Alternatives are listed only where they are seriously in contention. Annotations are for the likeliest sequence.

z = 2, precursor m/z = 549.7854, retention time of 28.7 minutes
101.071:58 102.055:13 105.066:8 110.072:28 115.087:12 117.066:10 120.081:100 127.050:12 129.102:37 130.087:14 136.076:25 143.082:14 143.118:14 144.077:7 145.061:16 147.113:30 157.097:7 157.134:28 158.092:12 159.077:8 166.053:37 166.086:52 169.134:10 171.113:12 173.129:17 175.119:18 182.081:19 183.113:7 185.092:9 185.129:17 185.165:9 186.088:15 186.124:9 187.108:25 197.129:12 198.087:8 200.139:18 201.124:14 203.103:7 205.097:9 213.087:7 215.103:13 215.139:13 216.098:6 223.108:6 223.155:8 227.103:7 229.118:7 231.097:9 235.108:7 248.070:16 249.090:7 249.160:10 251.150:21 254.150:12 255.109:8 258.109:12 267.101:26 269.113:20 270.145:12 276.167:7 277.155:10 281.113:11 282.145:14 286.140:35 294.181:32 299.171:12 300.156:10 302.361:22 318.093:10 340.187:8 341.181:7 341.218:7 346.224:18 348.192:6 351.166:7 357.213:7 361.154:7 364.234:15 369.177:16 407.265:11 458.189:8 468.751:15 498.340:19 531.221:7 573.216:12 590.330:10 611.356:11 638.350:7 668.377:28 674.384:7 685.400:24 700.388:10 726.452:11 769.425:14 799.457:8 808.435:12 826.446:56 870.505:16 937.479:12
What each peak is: 147.11 [y1], 294.18 [y2], 407.27 [y3], 611.36 [y5], 668.38 [y6], 769.43 [y7], 826.45 [y8], 145.06 [b2], 129.10 [y1-18], 130.09 [y1-17], 277.16 [y2-17], 808.44 [y8-18], 937.48 [y9-17], 468.75 [y9-18^2], 127.05 [b2-18], 255.11 [b3-18], 117.07 [a2], 198.09 [GTG-18 internal], 216.10 [GTG internal], 101.07 [imm Q], 120.08 [imm F]
Candidates:
#1 GSQGTGGFLFK (prob. 99%)
Mods: none
Elemental formula: C50H75N13O15
Residues the ladder does not order: G1-S2, G7-F8

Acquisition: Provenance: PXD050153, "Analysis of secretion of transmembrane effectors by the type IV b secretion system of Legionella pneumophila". Sample origin: Legionella pneumophila. The study asks how transmembrane-domain effectors of Legionella pneumophila are secreted by the type IVb (Dot/Icm) secretion system. Bacterial crude membranes were separated on a sucrose density gradient into 12 fractions, and fractions were analysed by in-gel digestion and LC-MS/MS to profile effector localisation. Some inner membrane samples were urea-extracted before analysis. The proteins were cleaved with trypsin. These are HCD spectra acquired on Q Exactive.